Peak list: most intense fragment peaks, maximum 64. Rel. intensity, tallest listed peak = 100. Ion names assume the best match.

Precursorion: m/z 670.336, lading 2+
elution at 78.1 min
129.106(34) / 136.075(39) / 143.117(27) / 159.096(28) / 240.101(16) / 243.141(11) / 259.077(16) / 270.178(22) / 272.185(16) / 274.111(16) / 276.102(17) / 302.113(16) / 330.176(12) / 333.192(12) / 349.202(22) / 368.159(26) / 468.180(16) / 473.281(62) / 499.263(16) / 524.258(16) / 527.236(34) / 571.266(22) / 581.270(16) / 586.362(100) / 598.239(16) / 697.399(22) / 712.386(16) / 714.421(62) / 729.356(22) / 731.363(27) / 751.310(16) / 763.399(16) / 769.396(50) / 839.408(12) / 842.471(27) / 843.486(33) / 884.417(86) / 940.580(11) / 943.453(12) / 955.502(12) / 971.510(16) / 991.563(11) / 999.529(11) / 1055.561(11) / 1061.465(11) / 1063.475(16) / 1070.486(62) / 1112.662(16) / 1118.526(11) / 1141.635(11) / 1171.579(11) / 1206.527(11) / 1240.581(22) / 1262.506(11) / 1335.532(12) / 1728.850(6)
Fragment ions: 270.18 b3, 349.20 y3, 527.24 y8-NH3^2, 769.40 y6, 884.42 y7, 1070.49 y8, 1240.58 y10
Assignment: VGLWDLC(+57.02)FTTK
Chance of being right: 99%
Runners-up: none
Mods: carbamidomethylation on C7
Calculated monoisotopic mass: 1338.6642 Da
Matched intensity: 23%
Precursor neutral mass: 1338.657 Da

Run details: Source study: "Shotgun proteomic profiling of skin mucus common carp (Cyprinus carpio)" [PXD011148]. Species: Cyprinus carpio. The sample: material: skin mucus; treatment: non-exposed control; group: non-exposed control. Digestion protease: trypsin. Acquired on TripleTOF 5600.